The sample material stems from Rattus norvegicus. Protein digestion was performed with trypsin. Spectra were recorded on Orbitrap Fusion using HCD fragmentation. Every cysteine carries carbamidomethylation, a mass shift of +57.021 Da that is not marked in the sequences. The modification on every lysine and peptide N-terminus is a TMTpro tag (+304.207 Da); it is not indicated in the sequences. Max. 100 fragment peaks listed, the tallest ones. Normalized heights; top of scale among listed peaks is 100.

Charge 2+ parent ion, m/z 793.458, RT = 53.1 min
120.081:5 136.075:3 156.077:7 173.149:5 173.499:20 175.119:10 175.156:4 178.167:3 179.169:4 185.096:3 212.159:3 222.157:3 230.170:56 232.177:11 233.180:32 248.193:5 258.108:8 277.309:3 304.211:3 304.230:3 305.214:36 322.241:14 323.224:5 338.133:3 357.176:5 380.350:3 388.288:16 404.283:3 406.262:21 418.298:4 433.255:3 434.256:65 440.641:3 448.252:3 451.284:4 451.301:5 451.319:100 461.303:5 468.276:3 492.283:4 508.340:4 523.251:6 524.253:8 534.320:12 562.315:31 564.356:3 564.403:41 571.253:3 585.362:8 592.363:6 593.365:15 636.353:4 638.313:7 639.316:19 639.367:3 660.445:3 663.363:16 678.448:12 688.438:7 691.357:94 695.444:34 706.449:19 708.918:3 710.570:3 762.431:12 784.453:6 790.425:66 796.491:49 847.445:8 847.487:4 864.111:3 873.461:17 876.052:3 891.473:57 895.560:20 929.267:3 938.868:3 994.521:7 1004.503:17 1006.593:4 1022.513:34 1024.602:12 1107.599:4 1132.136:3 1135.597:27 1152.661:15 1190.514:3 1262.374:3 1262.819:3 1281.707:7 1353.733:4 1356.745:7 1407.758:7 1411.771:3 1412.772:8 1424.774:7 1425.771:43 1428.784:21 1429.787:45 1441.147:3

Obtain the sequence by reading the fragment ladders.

With m/z 793.458 and charge 2+, the precursor has a neutral mass of 1584.901 Da.

y series, reading in from the C-terminus, initial value water plus a proton (19.018):
y1 451.319: +432.301 = K(+304.21)
y2 564.403: +113.084 = L/I
y3 695.444: +131.041 = M
y4 796.491: +101.047 = T
y5 895.560: +99.069 = V
y6 1024.602: +129.042 = E
y7 1152.661: +128.059 = Q
Delta (MH+ - last y): 433.25 = E with the terminal +304.21

b ions, from the N-terminus, starting at a proton (1.007):
b1 434.256: +433.249 = E with the terminal +304.21
b2 562.315: +128.059 = Q
b3 691.357: +129.042 = E
b4 790.425: +99.068 = V
b5 891.473: +101.048 = T
b6 1022.513: +131.040 = M
b7 1135.597: +113.084 = L/I
From the final b ion to the full peptide (MH+, water subtracted): 432.30 = K(+304.21)

EQEVTMLK is the matched peptide, and its calculated mass is 1584.904 Da. Note that the steps do not separate L from I.

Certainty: 0.99
Peak assignments: {"258.108": "internal-QE", "305.214": "cleaved tag", "357.176": "internal-QEV", "406.262": "a1", "434.256": "b1", "451.319": "y1", "534.320": "a2", "562.315": "b2", "564.403": "y2", "663.363": "a3", "691.357": "b3", "695.444": "y3", "762.431": "a4", "784.453": "prec-H2O++", "790.425": "b4", "796.491": "y4", "873.461": "b5-H2O", "891.473": "b5", "895.560": "y5", "994.521": "a6", "1004.503": "b6-H2O", "1006.593": "y6-H2O", "1022.513": "b6", "1024.602": "y6", "1107.599": "a7", "1135.597": "b7", "1152.661": "y7"}